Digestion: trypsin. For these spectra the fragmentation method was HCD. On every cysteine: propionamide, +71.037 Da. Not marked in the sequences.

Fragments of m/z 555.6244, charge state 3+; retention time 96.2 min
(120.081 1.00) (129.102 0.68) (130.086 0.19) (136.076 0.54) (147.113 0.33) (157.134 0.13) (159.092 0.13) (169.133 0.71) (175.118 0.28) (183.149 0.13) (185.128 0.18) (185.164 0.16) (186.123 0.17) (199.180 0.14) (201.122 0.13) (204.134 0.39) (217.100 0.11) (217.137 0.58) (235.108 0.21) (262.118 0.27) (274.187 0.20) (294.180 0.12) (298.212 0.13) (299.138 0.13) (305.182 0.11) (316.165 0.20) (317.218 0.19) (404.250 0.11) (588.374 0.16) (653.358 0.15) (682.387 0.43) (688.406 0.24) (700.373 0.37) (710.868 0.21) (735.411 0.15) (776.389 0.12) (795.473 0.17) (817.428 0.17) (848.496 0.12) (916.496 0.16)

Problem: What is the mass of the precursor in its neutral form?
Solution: Subtract 1.00728 from the m/z and multiply the result by 3: 1663.851 Da.

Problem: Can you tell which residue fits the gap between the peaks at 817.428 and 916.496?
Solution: They sit 99.068 apart, and that matches valine (V) (residue mass 99.068).

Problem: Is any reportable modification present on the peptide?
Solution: No, none.

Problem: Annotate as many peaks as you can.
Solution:
- 120.08: imm F
- 129.10: y1-H2O
- 130.09: y1-NH3
- 147.11: y1
- 186.12: y2-H2O
- 204.13: y2
- 217.14: a2
- 262.12: int(FGG)
- 317.22: y3
- 653.36: y12++
- 710.87: y13++
- 776.39: y14++
- 817.43: y7
- 916.50: y8

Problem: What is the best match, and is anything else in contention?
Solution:
- IMDFGGKVELEEIGK [0.99]